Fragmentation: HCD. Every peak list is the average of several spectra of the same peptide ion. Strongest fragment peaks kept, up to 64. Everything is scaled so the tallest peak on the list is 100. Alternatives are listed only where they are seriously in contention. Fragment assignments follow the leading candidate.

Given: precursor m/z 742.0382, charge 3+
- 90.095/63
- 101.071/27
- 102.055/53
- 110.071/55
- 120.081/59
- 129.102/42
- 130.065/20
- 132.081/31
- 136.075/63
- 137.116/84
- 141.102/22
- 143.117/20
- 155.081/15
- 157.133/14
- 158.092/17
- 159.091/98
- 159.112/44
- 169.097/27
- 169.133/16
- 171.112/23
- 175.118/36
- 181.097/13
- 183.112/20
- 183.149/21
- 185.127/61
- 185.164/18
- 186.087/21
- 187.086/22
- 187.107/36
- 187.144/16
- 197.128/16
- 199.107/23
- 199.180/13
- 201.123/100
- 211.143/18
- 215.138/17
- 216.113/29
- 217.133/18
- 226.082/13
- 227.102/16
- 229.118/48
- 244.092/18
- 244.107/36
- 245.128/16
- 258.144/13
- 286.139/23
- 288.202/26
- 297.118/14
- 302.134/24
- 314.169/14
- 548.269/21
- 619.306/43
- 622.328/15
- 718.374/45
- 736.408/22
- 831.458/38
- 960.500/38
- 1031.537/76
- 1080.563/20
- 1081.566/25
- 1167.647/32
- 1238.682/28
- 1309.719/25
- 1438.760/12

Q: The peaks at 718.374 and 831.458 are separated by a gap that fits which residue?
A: The step is 113.084; leucine or isoleucine (L/I) has residue mass 113.084 and matches it.

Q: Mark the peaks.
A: y1 +R[Label:13C(6)15N(4)] = 185.127 | y2 +E = 314.169 | y4 +SF = 548.269 | y5 +A = 619.306 | y6 +V = 718.374 | y7 +I = 831.458 | y8 +E = 960.500 | y9 +A = 1031.537 | y10 +K[Label:13C(6)15N(2)] = 1167.647 | y11 +A = 1238.682 | y12 +A = 1309.719 | y13 +E = 1438.760 | b2 +VE = 229.118 | b3 +G = 286.139 | a2 = 201.123 | a3 = 258.144 | imm. E = 102.055 | imm. F = 120.081 | imm. W = 159.091

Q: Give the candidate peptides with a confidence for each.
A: VEGWENAEAAK[Label:13C(6)15N(2)]AEIVASFER[Label:13C(6)15N(4)], probability 0.99

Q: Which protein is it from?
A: Inorganic pyrophosphatase (ppa, P0A7A9), residues 153 to 172.

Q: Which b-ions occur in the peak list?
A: b2 and b3.

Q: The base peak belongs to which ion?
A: At m/z 201.123: a2, corresponding to the first 2 residues (VE), charge 1+, minus CO.

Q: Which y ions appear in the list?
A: y1, y2, y4, y5, y6, y7, y8, y9, y10, y11, y12 and y13.